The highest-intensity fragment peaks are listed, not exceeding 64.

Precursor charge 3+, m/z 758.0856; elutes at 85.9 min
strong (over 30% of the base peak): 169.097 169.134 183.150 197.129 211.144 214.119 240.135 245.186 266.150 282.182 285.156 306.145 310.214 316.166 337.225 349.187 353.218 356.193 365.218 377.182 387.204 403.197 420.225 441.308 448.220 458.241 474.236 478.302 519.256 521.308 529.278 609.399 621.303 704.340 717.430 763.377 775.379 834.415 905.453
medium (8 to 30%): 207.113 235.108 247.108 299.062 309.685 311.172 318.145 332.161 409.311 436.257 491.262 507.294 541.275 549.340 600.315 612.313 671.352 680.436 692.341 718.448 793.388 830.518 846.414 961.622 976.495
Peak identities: 245.19 y2, 441.31 y4, 609.40 y6, 680.44 y7, 214.12 b3, 377.18 b4, 448.22 b5, 519.26 b6, 763.38 b8, 834.42 b9, 905.45 b10, 976.50 b11, 349.19 a4, 420.23 a5, 491.26 a6, 240.14 int AAP, 266.15 int PAP, 282.18 int API, 306.15 int AAY, 310.21 int PVL, 311.17 int AAPA, 316.17 int APF, 353.22 int APIA, 365.22 int PAPV, 387.20 int AAPF, 403.20 int YAAP, 458.24 int PFAAA, 478.30 int PAPVL, 521.31 int PIAAPA, 621.30 int PFAAAY
Top hit: AAAYAAPFAAAYTAPIAAPAPVLL (prob. 0.99)
Modifications: none
Calculated mass: 2271.2303 Da
Mass error: +2.0 ppm
Matched intensity: 58%
Backbone bonds with an ion: 12 of 23
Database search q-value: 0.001
Neutral mass: 2271.235 Da
Stretches of unproven order: P7-F8, Y12-A17, P19-A20, P21-V22

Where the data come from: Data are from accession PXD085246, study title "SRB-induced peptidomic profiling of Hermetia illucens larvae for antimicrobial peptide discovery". Taxonomy: Hermetia illucens. Conditions of this sample: material: whole larvae; time: fifth-instar larvae, 24 h after challenge; treatment: untreated control; extract: 8 M urea lysate, ultrafiltration filtrate (peptides). Enzyme: none (no digestion step). The peptide ions were fragmented by HCD; the mass spectrometer was Q Exactive HF-X.